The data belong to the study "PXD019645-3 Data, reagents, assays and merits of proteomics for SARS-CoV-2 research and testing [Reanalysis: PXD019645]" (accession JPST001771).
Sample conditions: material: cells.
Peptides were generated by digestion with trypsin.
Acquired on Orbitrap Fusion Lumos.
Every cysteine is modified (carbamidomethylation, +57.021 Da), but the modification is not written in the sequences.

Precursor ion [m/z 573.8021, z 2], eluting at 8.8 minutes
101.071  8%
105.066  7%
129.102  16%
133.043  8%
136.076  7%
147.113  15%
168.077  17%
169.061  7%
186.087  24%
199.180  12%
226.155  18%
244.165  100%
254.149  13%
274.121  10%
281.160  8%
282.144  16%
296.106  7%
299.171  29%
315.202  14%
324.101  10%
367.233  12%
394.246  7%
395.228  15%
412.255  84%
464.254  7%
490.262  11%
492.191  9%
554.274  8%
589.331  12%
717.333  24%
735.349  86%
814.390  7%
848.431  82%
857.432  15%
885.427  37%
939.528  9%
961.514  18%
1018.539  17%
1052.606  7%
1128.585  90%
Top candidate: QGILCYPAPK
Estimated probability: 99%
Elemental formula: C52H83N13O14S
Explained intensity: 78%
Bond coverage: 8 of 9
Measured neutral mass: 1145.590 Da
Order not fixed by the main ion series: C5-Y6
Interpreted peaks: {"y_2": 244.165, "b_6": 735.349, "b_4": 412.255, "y_7": 848.431, "b_8-H2O": 885.427, "b_3": 299.171, "b_6-H2O": 717.333, "b_2": 186.087, "y_8": 961.514, "y_2-H2O": 226.155, "y_9": 1018.539, "b_2-H2O": 168.077, "b_3-NH3": 282.144, "y_1-H2O": 129.102, "y_1": 147.113, "b_4-NH3": 395.228, "y_3": 315.202, "int. LC": 274.121, "int. CY": 324.101, "int. CYPA": 492.191, "b_5-H2O": 554.274, "C(cam) immonium": 133.043, "a_1": 101.071, "b_3-H2O": 281.160, "Y immonium": 136.076, "int. CY-CO": 296.106, "b_4-H2O": 394.246, "b_2-NH3": 169.061, "b_7-H2O": 814.390}